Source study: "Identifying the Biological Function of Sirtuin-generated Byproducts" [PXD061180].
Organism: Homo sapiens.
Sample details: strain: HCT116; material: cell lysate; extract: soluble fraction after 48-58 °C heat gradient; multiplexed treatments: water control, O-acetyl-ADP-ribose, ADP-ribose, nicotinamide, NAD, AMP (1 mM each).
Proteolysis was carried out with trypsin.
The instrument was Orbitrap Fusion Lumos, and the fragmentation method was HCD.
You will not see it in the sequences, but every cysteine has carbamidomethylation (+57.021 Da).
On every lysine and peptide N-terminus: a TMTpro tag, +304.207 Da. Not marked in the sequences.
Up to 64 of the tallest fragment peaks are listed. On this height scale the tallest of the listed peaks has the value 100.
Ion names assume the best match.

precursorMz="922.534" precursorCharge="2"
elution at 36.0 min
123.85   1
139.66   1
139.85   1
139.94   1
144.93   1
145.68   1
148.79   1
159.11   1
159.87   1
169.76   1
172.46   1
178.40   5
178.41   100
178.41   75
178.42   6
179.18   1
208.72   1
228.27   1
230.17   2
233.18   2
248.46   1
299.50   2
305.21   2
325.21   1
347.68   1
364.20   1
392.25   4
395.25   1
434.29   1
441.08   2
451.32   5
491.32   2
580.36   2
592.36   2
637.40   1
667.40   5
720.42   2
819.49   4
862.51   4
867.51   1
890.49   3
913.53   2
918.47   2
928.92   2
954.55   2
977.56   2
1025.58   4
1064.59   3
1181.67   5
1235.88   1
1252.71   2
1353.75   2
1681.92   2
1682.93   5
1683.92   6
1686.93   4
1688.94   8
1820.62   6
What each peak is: y_1 451.32, y_2 580.36, y_3 667.40, y_5 867.51, y_6 954.55, y_7 1025.58, y_9 1181.67, y_10 1252.71, y_11 1353.75, b_1 392.25, b_2 491.32, b_3 592.36, b_5 720.42, b_6 819.49, b_8 977.56, b_9 1064.59, y_1-17 434.29, precursor-18^2+ 913.53, cleaved tag 305.21
Proposed peptides:
#1 SVTAGVASSLSEK	0.99
Mods: only the fixed ones | Cleavages seen: 12 of 12 | Organism: Homo sapiens | Measured neutral mass: 1843.053 Da | Cleavage: one end was not made by the enzyme | Stretches of unproven order: none